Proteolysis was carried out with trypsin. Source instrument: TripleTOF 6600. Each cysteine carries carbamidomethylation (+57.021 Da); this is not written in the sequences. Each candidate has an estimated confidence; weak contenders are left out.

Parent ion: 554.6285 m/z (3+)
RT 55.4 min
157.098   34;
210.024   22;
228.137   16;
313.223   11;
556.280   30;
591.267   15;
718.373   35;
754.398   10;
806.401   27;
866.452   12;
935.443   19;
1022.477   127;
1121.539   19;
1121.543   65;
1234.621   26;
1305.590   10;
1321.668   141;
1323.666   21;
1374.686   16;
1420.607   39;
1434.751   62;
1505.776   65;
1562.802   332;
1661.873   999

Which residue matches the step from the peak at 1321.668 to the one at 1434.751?
Taking the difference yields 113.083, in agreement with leucine or isoleucine (L/I), residue mass 113.084.

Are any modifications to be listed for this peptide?
No, none to report.

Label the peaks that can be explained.
y5 at 591.267 | y7 +SK at 806.401 | y8 +E at 935.443 | y9 +S at 1022.477 | y10 +V at 1121.543 | y11 +I at 1234.621 | y12 +S at 1321.668 | y13 +L at 1434.751 | y14 +A at 1505.776 | y15 +G at 1562.802 | b2 +VG at 157.098 | b3 +A at 228.137 | precursor at 1661.873

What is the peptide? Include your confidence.
VGALSIVSESKEESAR
Estimated confidence: 0.99
Other possibilities: none

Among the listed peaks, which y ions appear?
y5, y7, y8, y9, y10, y11, y12, y13, y14 and y15.

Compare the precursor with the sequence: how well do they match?
With a calculated m/z of 554.6283, the error comes to +0.3 ppm.

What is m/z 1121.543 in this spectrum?
m/z 1121.543 is assigned as y10, that is, the last 10 residues (VSESKEESAR), charge 1+.

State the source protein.
Aminotransferase (tyrB, A0A5E6MNL5), residues 257 to 272; the same sequence is also encoded elsewhere (other genes: 17).